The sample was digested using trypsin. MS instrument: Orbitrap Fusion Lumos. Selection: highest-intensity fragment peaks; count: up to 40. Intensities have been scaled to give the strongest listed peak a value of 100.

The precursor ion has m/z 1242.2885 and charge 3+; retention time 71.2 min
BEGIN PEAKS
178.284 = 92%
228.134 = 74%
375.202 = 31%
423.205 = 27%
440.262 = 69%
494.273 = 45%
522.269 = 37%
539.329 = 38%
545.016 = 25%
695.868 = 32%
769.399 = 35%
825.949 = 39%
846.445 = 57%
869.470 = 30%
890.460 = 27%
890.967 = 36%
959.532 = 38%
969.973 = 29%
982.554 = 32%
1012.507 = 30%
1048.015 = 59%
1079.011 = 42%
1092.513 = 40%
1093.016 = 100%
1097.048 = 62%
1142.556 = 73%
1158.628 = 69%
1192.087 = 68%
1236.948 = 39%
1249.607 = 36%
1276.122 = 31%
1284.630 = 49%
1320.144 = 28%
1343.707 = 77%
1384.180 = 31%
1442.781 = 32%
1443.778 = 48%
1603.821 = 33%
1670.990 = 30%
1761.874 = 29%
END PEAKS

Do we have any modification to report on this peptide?
Modified: yes (carbamidomethylation on C19).

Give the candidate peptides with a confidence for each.
GVAFFPLHIGDHVFIEEDC[Carbamidomethyl]VVNAAQIGSYVHVGK - high, 99%

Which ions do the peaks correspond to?
440.262: y4
539.329: y5 +V
846.445: y8 +GSY
959.532: y9 +I
1158.628: y11 +AQ
1343.707: y13 +NA
1442.781: y14 +V
228.134: b3 +GVA
375.202: b4 +F
522.269: b5 +F
869.470: b8 +PLH
982.554: b9 +I
695.868: b13++
769.399: b14++ +F
825.949: b15++ +I
890.460: b16++ +E
1012.507: b18++ +ED
1092.513: b19++ +C[Carbamidomethyl]
494.273: a5
890.967: b16++ M+1
1093.016: b19++ M+1
1443.778: y14 M+1